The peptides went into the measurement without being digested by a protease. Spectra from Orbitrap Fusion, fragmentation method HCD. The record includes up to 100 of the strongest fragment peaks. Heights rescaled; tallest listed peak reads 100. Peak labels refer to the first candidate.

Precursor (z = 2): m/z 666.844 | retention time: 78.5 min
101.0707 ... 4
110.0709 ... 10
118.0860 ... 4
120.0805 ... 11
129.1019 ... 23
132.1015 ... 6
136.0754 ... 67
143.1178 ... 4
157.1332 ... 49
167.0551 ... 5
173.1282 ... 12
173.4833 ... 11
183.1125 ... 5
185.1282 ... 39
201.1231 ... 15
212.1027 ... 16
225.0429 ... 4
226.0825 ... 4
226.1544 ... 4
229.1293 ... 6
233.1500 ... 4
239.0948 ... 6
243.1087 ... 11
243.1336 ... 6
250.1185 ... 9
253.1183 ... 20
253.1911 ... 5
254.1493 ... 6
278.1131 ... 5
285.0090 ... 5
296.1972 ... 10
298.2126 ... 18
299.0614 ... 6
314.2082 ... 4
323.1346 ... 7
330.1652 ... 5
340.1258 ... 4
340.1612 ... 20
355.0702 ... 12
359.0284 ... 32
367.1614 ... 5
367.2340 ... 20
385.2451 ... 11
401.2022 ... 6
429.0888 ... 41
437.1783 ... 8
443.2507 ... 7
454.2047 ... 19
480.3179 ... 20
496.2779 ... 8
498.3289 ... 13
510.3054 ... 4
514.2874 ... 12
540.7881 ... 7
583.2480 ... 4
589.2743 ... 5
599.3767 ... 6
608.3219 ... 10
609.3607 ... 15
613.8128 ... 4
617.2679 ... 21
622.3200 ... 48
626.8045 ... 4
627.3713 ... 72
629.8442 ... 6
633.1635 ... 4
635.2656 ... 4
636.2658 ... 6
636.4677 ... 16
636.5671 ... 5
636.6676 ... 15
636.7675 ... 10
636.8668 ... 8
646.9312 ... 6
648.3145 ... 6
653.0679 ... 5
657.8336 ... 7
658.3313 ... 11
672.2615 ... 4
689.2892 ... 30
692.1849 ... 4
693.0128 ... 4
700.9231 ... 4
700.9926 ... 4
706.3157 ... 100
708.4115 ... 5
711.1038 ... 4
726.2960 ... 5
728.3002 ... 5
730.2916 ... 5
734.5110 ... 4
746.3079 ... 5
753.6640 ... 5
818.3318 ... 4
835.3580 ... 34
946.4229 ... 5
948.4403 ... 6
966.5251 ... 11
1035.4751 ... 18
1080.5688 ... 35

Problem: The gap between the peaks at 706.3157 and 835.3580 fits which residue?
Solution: The peaks are 129.0423 apart, matching glutamate (E) with residue mass 129.0426.

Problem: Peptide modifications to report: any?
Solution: Modifications to report: none.

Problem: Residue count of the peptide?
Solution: 12 residues in total.

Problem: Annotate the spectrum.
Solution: y2 +YA 253.1183, y3 +N 367.1614, y6 +PNQ 706.3157, y7 +E 835.3580, y8 +L 948.4403, y9 +S 1035.4751, b2 +AI 185.1282, b3 +L 298.2126, b4 +S 385.2451, b5 +L 498.3289, b6 +E 627.3713, b9 +PNQ 966.5251, b10 +N 1080.5688, y6-NH3 689.2892, y7-NH3 818.3318, b4-H2O 367.2340, b5-H2O 480.3179, b6-H2O 609.3607, a2 157.1332, a6 599.3767, p-H2O(2+) 657.8336, p-NH3(2+) 658.3313, int. LS-CO 173.1282, int. LS-H2O 183.1125, int. LS 201.1231, int. PN 212.1027, int. NQ 243.1087, int. LE 243.1336, int. NY-CO 250.1185, int. NY 278.1131, int. ILS-H2O 296.1972, int. ILS 314.2082, int. SLE 330.1652, int. PNQ 340.1612, int. LSLE 443.2507, int. PNQN 454.2047, int. PNQNY 617.2679, immonium Q 101.0707, immonium Y 136.0754

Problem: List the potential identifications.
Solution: AILSLEPNQNYA (99%)

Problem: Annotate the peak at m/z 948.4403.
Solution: The ion observed at m/z 948.4403 is y8. It represents the last 8 residues (LEPNQNYA), charge 1+.

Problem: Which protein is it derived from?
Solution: Stalled ribosome sensor GCN1 (GCN1, Q92616), residues 186 to 197.